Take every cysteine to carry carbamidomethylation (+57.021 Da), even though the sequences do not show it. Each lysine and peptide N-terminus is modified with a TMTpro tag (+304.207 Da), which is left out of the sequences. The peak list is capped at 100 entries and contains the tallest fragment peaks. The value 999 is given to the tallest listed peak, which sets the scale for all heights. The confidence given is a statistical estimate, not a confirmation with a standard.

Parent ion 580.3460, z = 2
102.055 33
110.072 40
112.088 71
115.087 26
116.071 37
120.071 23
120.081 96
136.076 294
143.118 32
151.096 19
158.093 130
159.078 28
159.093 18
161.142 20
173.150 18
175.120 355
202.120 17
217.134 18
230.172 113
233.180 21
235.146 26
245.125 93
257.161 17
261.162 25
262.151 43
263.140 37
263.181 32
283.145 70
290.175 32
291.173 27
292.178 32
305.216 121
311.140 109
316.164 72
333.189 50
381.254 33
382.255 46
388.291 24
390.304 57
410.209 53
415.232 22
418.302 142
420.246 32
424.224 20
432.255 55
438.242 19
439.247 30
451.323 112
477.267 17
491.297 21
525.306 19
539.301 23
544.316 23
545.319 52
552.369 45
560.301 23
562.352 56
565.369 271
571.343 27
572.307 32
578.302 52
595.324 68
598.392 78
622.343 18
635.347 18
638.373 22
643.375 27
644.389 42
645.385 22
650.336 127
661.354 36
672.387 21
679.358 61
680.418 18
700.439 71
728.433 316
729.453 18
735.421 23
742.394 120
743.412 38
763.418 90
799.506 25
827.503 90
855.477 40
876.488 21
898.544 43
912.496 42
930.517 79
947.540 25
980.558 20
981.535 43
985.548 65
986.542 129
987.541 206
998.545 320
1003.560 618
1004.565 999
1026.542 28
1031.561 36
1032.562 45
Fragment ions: 112.088: imm R-NH3; 120.081: imm F; 136.076: imm Y; 158.093: y_1-NH3; 175.120: y_1; 245.125: y_2-NH3; 262.151: y_2; 305.216: whole tag; 316.164: y_3-NH3; 333.189: y_3; 390.304: a_1; 410.209: int. FYV; 415.232: y_4-NH3; 418.302: b_1; 432.255: y_4; 565.369: b_2; 571.343: prec-H2O^2; 578.302: y_5-NH3; 595.324: y_5; 700.439: a_3; 728.433: b_3; 742.394: y_6; 799.506: a_4; 827.503: b_4; 898.544: b_5
Peptide call: LFYVASR
Confidence in the match: confident, 99%
Other candidates: none in contention
Error: +4.5 ppm; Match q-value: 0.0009; Protein: Cystine/glutamate transporter (Slc7a11, Q9WTR6); Position in protein: 341-347; Taxon: Mus musculus; Measured neutral mass: 1158.677 Da; Order not fixed by the main ion series: none

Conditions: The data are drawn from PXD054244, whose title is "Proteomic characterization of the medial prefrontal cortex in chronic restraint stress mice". Organism(s): Mus musculus. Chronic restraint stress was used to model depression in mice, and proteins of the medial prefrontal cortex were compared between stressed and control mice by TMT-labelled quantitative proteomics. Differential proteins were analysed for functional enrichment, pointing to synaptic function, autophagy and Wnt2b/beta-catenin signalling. Recorded for this sample: material: medial prefrontal cortex. Cleavage enzyme: trypsin. Which instrument? Orbitrap Fusion Lumos.